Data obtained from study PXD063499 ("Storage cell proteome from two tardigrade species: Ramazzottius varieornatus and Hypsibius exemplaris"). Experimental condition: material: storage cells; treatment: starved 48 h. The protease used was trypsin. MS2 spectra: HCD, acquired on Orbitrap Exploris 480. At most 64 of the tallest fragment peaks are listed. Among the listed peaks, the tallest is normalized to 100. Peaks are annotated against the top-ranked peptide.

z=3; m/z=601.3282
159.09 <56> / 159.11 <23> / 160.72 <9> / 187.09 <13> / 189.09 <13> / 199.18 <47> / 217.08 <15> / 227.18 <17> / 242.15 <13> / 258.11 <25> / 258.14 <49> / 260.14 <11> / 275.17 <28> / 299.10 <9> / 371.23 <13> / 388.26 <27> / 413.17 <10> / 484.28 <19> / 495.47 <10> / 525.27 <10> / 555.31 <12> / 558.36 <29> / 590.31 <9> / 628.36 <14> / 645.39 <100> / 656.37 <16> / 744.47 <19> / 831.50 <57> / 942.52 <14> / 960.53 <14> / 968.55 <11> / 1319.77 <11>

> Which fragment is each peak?
| m/z | ion |
|---|---|
| 275.17 | y2 +QK |
| 388.26 | y3 +I |
| 558.36 | y5 +GI |
| 645.39 | y6 +S |
| 744.47 | y7 +V |
| 831.50 | y8 +S |
| 960.53 | y9 +E |
| 227.18 | b2 +LI |
| 484.28 | b4 +QE |
| 555.31 | b5 +A |
| 656.37 | b6 +T |
| 258.14 | y2-NH3 |
| 371.23 | y3-NH3 |
| 628.36 | y6-NH3 |
| 942.52 | y9-H2O |
| 199.18 | a2 |
| 189.09 | internal-ES-CO |
| 217.08 | internal-ES |
| 242.15 | internal-IQ |
| 258.11 | internal-QE |
| 159.09 | W immonium |

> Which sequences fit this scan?
LIQEATWESVSGIIQK (very high, 99%)

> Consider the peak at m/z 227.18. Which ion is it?
The ion b2 accounts for m/z 227.18: the first 2 residues (LI), charge 1+.

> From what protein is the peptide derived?
ATP-dependent 6-phosphofructokinase (RvY_15952-1, A0A1D1VWQ7, Ramazzottius varieornatus), residues 106 to 121.